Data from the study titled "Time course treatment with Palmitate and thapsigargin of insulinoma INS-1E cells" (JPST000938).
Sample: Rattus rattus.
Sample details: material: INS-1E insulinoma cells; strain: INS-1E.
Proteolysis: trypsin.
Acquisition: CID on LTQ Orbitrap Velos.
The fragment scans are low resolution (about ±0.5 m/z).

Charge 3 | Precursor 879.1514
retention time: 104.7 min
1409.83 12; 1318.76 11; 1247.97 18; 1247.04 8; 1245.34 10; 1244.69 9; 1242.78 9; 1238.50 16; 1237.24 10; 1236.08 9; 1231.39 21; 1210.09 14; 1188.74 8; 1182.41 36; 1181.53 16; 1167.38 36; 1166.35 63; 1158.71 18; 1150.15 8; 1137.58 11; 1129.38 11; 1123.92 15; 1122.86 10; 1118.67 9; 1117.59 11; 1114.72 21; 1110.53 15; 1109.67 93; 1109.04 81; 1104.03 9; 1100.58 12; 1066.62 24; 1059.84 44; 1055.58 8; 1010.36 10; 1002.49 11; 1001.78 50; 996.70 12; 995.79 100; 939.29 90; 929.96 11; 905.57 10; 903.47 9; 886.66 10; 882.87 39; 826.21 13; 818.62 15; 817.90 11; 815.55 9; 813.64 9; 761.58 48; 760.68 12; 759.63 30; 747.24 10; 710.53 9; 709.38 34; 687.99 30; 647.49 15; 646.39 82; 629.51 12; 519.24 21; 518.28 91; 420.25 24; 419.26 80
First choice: (+304.21)-QFEPPTLAEGFLEILQVPFR [almost certain]
Backbone bonds with an ion: 14 of 19
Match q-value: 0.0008
Residues the ladder does not order: Q1-E3, T6-L7, P18-F19
Labelled peaks: y3 = 419.26; y4 = 518.28; y5 = 646.39; y8 = 1001.78; y9 = 1114.72; y11 = 1318.76; b3 = 709.38; b5 = 903.47; b7 = 1117.59; b8 = 1188.74; b10(2+) = 687.99; b11(2+) = 761.58; b12(2+) = 817.90; b13(2+) = 882.87; b14(2+) = 939.29; b15(2+) = 995.79; b16(2+) = 1059.84; b17(2+) = 1109.04; b19(2+) = 1231.39; y10-NH3 = 1244.69; y3 isotope = 420.25; y4 isotope = 519.24; y5 isotope = 647.49; b3 isotope = 710.53; b7 isotope = 1118.67